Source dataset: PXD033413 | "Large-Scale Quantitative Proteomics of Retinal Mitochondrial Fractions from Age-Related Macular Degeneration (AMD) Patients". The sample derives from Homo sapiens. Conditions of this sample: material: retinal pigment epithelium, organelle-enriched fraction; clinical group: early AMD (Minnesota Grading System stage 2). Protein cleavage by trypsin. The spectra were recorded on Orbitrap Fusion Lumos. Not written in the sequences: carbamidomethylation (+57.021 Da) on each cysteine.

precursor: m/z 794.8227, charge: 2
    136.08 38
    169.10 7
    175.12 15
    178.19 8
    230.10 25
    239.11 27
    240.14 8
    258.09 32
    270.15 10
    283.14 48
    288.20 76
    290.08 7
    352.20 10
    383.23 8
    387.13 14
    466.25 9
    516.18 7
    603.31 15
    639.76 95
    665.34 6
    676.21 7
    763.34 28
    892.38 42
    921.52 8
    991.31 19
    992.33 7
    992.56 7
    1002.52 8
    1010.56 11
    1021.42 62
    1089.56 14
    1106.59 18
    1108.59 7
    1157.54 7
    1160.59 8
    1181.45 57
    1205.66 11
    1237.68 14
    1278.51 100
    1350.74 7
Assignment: FYPCEECAEDLR (confident, 99%)
PTMs: only the fixed ones | Chemical formula: C67H97N17O24S2 | Precursor mass error: -1.6 ppm | Explained intensity: 72% | Bonds covered: 8 of 11 | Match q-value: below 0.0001 | Source protein: FAD-linked sulfhydryl oxidase ALR (GFER, P55789) | Location: 139-150 | Species: Homo sapiens | Precursor neutral mass: 1587.631 Da
Fragment annotation:
    136.08 38 (imm. Y)
    169.10 7 (n/a)
    175.12 15 (y1)
    178.19 8 (n/a)
    230.10 25 (int. PC-CO)
    239.11 27 (n/a)
    240.14 8 (n/a)
    258.09 32 (int. PC)
    270.15 10 (n/a)
    283.14 48 (a2)
    288.20 76 (y2)
    290.08 7 (int. CE)
    352.20 10 (n/a)
    383.23 8 (n/a)
    387.13 14 (int. PCE)
    466.25 9 (n/a)
    516.18 7 (n/a)
    603.31 15 (y5)
    639.76 95 (y10²⁺)
    665.34 6 (n/a)
    676.21 7 (n/a)
    763.34 28 (y6)
    892.38 42 (y7)
    921.52 8 (n/a)
    991.31 19 (n/a)
    992.33 7 (n/a)
    992.56 7 (n/a)
    1002.52 8 (n/a)
    1010.56 11 (n/a)
    1021.42 62 (y8)
    1089.56 14 (n/a)
    1106.59 18 (n/a)
    1108.59 7 (n/a)
    1157.54 7 (n/a)
    1160.59 8 (n/a)
    1181.45 57 (y9)
    1205.66 11 (n/a)
    1237.68 14 (n/a)
    1278.51 100 (y10)
    1350.74 7 (n/a)
Probably mixed in: TPALVNAAVTYSKPR, 2+, precursor 794.45. Ions: 270.15 (b3) | 383.23 (b4) | 921.52 (y8) | 992.56 (y9) | 1106.59 (y10) | 1205.66 (y11)